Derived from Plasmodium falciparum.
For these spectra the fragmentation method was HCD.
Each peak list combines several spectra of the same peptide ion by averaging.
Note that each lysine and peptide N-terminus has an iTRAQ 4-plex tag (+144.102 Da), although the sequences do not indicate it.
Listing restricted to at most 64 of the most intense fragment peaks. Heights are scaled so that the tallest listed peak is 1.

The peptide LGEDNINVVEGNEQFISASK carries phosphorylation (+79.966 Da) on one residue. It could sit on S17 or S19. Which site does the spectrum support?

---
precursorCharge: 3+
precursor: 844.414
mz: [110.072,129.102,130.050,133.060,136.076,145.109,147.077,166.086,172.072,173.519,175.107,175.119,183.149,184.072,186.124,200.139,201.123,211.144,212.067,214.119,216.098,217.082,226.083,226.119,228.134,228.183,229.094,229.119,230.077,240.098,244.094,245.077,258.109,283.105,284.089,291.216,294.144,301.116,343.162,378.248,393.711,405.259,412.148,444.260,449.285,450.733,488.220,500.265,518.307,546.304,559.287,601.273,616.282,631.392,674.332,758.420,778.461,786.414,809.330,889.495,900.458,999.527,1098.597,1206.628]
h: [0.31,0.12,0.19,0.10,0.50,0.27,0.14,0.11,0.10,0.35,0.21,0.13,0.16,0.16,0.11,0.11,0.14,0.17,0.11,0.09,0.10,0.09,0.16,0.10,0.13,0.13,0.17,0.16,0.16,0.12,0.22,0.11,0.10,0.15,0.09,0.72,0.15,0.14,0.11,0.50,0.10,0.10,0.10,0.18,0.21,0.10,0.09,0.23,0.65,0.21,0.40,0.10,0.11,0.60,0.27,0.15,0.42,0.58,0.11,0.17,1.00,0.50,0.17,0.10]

Modified at S17: LGEDNINVVEGNEQFIS(+79.97)ASK. Modification at S17 explains y2+ at 378.248 and y3+ at 449.285; modification at S19 does not.

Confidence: secure
Peaks accounted for: 145.11 [intact tag] | 172.07 [GN internal] | 186.12 [NV-CO internal] | 200.14 [NI-CO internal] | 201.12 [VE-CO internal] | 214.12 [NV internal] | 216.10 [NE-CO internal] | 217.08 [ED-CO internal] | 226.08 [NE-H2O internal] | 228.13 [NI internal] | 229.12 [VE internal] | 230.08 [DN internal] | 240.10 [EQ-H2O internal] | 244.09 [NE internal] | 245.08 [ED internal] | 258.11 [EQ internal] | 283.11 [EGN-H2O internal] | 291.22 [y1+] | 301.12 [EGN internal] | 343.16 [DNI internal] | 378.25 [y2+] | 444.26 [b3+] | 449.29 [y3+] | 518.31 [y4-H3PO4+] | 559.29 [b4+] | 616.28 [y4+] | 631.39 [y5-H3PO4+] | 758.42 [a6+] | 778.46 [y6-H3PO4+] | 786.41 [b6+] | 900.46 [b7+] | 999.53 [b8+] | 1098.60 [b9+] | 1206.63 [y10-H3PO4+]